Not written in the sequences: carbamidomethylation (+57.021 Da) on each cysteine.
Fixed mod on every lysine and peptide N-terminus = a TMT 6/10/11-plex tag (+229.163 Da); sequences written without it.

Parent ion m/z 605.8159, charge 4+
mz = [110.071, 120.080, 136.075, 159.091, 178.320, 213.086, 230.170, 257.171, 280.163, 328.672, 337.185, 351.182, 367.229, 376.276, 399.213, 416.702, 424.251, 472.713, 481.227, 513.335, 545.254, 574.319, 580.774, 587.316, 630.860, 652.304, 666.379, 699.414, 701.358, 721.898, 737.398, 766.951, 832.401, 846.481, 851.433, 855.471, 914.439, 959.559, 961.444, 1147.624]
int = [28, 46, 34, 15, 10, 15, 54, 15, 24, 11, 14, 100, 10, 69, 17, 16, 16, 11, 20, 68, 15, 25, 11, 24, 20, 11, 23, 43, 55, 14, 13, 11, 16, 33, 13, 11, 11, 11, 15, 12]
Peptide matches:
- HGYNMEQALGMLFWHK [confident]
Formula: C106[13C]8H168N26[15N]2O26S2
Precursor error: +0.4 ppm
Explained intensity: 84%
Bond coverage: 14 of 15
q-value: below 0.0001
Measured neutral mass: 2419.234 Da
Stretches of unproven order: G10-M11
Peak identities:
- y1, 376.276
- y2, 513.335
- y2^2+, 257.171
- y3, 699.414
- y4, 846.481
- y5, 959.559
- y7, 1147.624
- y7^2+, 574.319
- y8^2+, 630.860
- y9^2+, 666.379
- b1, 367.229
- b2, 424.251
- b3, 587.316
- b4, 701.358
- b4^2+, 351.182
- b5, 832.401
- b5^2+, 416.702
- b6, 961.444
- b6^2+, 481.227
- b7^2+, 545.254
- b8^2+, 580.774
- y10-17^2+, 721.898
- b6-17^2+, 472.713
- imm. H, 110.071
- imm. F, 120.080
- imm. Y, 136.075
- imm. W, 159.091
- intact tag, 230.170

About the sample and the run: The sample under study is from Homo sapiens. The protein sample was treated with trypsin for digestion. Precursors were fragmented using HCD; instrument: Orbitrap Fusion Lumos.